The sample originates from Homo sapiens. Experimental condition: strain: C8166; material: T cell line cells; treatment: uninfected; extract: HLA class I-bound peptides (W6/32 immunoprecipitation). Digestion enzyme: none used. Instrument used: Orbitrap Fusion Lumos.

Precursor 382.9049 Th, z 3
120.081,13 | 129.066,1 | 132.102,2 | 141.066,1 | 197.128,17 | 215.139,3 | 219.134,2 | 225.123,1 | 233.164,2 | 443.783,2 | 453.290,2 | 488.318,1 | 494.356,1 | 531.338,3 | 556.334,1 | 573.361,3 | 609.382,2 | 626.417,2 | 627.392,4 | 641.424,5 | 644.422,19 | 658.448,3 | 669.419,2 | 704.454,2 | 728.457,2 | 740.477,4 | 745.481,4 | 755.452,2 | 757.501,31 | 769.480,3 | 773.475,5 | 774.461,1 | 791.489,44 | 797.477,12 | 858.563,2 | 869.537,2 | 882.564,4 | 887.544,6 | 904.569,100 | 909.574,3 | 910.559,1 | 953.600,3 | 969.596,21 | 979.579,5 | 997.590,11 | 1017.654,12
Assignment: ELFLRRISL, very strong, 99%
Mods: none | Formula: C53H91N15O13 | Monoisotopic mass: 1145.6921 Da | Error: +0.7 ppm | Bond coverage: 7 of 8 | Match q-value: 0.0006 | Protein's organism: Homo sapiens | Order not shown by the fragments: R6-I7
Peaks accounted for:
mz,ion
120.08,imm. F
132.10,y1
215.14,a2
219.13,y2
225.12,b2-H2O
443.78,y7-H2O^2+
488.32,y4
573.36,int FLRR
627.39,y5-NH3
644.42,y5
740.48,y6-NH3
757.50,y6
797.48,b6-H2O
887.54,y7-NH3
904.57,y7
910.56,b7-H2O
997.59,b8-H2O
1017.65,y8